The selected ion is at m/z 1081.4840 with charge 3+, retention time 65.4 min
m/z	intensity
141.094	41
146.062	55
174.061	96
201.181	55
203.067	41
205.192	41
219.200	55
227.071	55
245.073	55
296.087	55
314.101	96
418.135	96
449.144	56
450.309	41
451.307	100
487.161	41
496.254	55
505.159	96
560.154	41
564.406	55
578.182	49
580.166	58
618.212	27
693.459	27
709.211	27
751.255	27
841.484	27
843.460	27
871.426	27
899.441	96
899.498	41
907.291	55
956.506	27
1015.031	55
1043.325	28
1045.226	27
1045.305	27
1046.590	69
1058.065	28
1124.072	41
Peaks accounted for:
y2	564.406
y3	693.459
y15(2+)	1058.065
b1	174.061
b3	418.135
b4	505.159
b4-18	487.161
a1	146.062
Best hit: (ac)-MEDSMDMDMSPLRPQNYLFGC(mmts)ELK(itraq8), tentative
Observed mass: 3241.430 Da

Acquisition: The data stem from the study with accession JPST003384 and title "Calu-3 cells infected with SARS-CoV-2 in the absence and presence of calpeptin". The sample derives from Homo sapiens. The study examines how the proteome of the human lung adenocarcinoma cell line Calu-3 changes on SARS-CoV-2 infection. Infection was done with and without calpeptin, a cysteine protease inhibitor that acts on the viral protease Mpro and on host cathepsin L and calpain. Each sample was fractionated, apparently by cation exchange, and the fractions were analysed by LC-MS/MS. Recorded for this sample: strain: Calu-3; material: cells. Digestion enzyme: trypsin. Spectra from TripleTOF 5600.